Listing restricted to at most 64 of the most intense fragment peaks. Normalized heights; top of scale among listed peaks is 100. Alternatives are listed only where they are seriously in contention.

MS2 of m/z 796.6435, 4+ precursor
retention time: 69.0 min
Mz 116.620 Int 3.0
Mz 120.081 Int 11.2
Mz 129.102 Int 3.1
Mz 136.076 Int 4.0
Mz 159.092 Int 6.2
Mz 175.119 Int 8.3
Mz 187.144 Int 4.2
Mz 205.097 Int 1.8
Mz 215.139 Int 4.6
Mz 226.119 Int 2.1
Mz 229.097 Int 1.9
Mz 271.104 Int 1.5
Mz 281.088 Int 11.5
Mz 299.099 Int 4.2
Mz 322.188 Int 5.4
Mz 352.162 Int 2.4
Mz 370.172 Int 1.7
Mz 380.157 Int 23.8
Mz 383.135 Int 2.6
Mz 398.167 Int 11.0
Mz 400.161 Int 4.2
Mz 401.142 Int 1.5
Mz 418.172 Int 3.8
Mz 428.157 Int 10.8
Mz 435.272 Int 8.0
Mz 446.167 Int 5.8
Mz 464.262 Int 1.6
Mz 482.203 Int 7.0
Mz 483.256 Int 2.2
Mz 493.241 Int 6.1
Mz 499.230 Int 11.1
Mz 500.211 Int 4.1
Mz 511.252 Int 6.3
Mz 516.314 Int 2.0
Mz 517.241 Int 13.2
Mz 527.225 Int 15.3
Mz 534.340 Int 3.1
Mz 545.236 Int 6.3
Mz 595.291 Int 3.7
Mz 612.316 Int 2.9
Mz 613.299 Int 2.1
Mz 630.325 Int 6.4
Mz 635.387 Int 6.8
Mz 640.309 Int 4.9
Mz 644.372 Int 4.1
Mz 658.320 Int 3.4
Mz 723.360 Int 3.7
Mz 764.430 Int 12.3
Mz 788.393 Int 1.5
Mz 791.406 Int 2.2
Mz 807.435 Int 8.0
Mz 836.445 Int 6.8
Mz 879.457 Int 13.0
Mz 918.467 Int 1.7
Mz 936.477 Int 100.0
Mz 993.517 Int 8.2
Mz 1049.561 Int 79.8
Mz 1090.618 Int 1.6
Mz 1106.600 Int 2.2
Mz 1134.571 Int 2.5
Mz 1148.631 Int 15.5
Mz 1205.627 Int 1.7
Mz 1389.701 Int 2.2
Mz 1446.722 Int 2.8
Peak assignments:
175.12 → y1 +R
516.31 → y4 +EVL
644.37 → y5 +Q
807.44 → y6 +Y
993.52 → y7 +W
1106.60 → y8 +L
464.26 → b4
723.36 → b6 +MQ
836.45 → b7 +L
136.08 → imm Y
159.09 → imm W
ID: NLHVMQLPQTQQDEASQELWYQEVLR
How sure: 90%
Mods: none
Mass error: -0.2 ppm
Intensity explained: 10%
Bond coverage: 9 of 25
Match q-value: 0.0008

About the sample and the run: Peptides were generated by digestion with trypsin. Which instrument and fragmentation? Orbitrap Exploris 480 and HCD.